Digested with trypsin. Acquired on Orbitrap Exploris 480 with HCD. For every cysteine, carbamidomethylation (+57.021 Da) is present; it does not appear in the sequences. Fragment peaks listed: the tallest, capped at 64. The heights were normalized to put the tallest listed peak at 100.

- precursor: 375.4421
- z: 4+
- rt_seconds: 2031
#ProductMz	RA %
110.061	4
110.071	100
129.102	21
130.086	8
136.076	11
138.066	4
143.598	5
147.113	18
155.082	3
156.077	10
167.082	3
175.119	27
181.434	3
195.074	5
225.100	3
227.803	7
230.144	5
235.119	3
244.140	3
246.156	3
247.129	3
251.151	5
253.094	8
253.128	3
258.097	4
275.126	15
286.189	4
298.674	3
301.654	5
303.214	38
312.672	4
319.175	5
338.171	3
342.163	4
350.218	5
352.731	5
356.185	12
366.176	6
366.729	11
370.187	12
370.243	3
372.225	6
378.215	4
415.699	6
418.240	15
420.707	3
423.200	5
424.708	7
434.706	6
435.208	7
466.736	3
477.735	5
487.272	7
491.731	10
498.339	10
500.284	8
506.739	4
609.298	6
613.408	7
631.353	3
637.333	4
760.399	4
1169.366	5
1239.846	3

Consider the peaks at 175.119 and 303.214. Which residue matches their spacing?
Delta = 128.095; match: lysine (K) (residue mass 128.095).

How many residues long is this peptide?
It contains 12 residues.

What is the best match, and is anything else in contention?
HHVLHDQ[+0.9840]NVDKR, very high

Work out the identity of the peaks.
110.071 -> imm H | 138.066 -> b2²⁺ | 143.598 -> y2-NH3²⁺ | 175.119 -> y1 | 225.100 -> internal HD-CO | 244.140 -> b4²⁺ | 247.129 -> b6³⁺ | 251.151 -> internal LH | 253.094 -> internal HD | 275.126 -> b2 | 286.189 -> y2-NH3 | 303.214 -> y2 | 312.672 -> b5²⁺ | 338.171 -> y8³⁺ | 350.218 -> internal HVL | 356.185 -> b3-H2O | 366.176 -> internal LHD | 370.187 -> b6²⁺ | 418.240 -> y3 | 434.706 -> b7²⁺ | 487.272 -> b4 | 491.731 -> b8²⁺ | 500.284 -> y4-NH3 | 506.739 -> y8²⁺ | 631.353 -> y5 | 760.399 -> y6

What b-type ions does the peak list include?
b2, b4, b5, b6, b7 and b8.

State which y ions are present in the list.
y1, y2, y3, y5, y6 and y8.